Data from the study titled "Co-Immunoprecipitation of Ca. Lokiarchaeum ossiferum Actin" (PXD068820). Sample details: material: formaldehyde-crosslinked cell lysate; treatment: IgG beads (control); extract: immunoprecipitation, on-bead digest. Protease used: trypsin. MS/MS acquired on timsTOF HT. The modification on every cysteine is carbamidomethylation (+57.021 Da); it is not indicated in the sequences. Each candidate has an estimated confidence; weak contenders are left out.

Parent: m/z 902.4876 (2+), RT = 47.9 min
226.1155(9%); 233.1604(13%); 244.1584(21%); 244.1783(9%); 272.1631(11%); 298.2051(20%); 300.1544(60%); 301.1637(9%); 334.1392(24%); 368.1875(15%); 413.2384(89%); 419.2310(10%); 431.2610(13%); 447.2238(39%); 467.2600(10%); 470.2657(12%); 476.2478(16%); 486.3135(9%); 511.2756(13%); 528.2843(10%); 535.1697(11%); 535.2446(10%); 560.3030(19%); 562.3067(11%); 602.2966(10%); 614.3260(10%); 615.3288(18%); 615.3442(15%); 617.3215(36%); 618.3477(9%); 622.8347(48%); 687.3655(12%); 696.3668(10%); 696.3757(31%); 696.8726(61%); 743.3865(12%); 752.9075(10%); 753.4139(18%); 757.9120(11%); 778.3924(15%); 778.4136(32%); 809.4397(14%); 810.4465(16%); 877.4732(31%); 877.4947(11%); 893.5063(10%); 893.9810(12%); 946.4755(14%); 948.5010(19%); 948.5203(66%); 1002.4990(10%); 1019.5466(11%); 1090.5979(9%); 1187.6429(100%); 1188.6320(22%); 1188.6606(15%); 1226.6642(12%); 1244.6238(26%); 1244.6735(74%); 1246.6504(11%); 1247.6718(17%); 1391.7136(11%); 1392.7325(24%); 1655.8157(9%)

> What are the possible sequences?
DAILFGPAAAVYENKPK
Match probability: 99%

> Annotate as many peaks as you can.
615.3442 y5, 778.4136 y6 +Y, 877.4732 y7 +V, 948.5203 y8 +A, 1019.5466 y9 +A, 1090.5979 y10 +A, 1187.6429 y11 +P, 1244.6735 y12 +G, 622.8347 y12^2+, 1391.7136 y13 +F, 696.3668 y13^2+, 752.9075 y14^2+ +L, 809.4397 y15^2+ +I, 300.1544 b3 +DAI, 413.2384 b4 +L, 560.3030 b5 +F, 617.3215 b6 +G, 1226.6642 y12-18, 614.3260 y12-17^2+, 687.3655 y13-18^2+, 696.3757 b7-18, 272.1631 a3, 893.9810 parent-17^2+, 431.2610 internal ILFG, 753.4139 y14^2+ 13C

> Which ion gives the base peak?
For m/z 1187.6429, the assignment is y11: the last 11 residues (PAAAVYENKPK), charge 1+.

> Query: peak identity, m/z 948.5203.
m/z 948.5203: y8, the last 8 residues (AVYENKPK), charge 1+.